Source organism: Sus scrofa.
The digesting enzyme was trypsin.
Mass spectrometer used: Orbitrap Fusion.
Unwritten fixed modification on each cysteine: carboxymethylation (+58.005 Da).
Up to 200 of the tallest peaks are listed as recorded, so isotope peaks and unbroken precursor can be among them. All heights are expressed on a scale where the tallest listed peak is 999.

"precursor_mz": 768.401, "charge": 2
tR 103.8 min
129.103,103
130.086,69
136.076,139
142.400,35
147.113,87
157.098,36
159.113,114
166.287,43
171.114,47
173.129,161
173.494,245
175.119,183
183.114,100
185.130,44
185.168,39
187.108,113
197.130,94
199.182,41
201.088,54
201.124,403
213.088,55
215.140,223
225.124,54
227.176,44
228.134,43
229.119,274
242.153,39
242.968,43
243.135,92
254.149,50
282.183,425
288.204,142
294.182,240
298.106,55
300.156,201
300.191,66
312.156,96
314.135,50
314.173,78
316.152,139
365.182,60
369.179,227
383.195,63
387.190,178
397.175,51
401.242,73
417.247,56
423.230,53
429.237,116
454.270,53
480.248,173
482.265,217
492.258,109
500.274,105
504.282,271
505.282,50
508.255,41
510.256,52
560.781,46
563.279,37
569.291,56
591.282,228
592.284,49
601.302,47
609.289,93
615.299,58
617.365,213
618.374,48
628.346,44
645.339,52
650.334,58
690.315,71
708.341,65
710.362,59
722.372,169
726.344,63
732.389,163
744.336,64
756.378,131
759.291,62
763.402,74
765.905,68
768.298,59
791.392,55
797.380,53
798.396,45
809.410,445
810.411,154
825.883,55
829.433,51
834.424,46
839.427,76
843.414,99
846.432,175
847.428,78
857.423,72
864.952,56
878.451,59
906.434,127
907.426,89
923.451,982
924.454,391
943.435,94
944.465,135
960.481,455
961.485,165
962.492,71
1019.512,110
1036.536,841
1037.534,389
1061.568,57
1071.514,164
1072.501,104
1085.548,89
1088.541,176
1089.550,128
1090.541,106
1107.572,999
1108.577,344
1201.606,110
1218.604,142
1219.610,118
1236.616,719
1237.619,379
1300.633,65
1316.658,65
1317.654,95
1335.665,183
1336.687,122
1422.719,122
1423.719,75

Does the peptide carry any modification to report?
Yes. Modification(s): formylation on T10.

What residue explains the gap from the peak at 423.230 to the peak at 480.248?
Observed 57.018, residue mass 57.021, matched to glycine (G).

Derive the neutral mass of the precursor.
The neutral mass is 1534.787 Da, from (m/z − 1.00728) × 2.

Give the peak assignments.
mz,ion
129.10,y1-18
130.09,y1-17
147.11,y1
159.11,int SV-28
173.13,a2
183.11,b2-18
185.13,int AL
187.11,int SV
201.09,int EA
201.12,b2
215.14,int LT[+27.9949]-28
225.12,int LT[+27.9949]-18
228.13,int LN
229.12,int VE
243.14,int LT[+27.9949]
282.18,b3-18
294.18,y2
300.16,int VEA
300.19,b3
314.17,int EAL
316.15,int SVE
387.19,int SVEA
401.24,a4
423.23,y3
429.24,b4
480.25,y4
482.27,b5-18
500.27,b5
510.26,y9-17(2+)
591.28,y5-18
592.28,y5-18+i
609.29,y5
722.37,y6
791.39,y7-18
809.41,y7
810.41,y7+i
906.43,y8-17
923.45,y8
924.45,y8+i
1019.51,y9-17
1036.54,y9
1037.53,y9+i
1107.57,y10
1108.58,y10+i
1218.60,y11-18
1219.61,y11-18+i
1236.62,y11
1237.62,y11+i
1422.72,y13
1423.72,y13+i

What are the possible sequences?
LSVEALNSLT[+27.9949]GEFK
P(correct): 0.90

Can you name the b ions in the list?
b2, b3, b4 and b5.

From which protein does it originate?
Creatine kinase M-type (CKM, Q5XLD3), residues 157 to 170.

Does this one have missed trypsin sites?
None present.

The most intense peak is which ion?
The signal at m/z 1107.572 corresponds to y10, namely the last 10 residues (ALNSLTGEFK), charge 1+.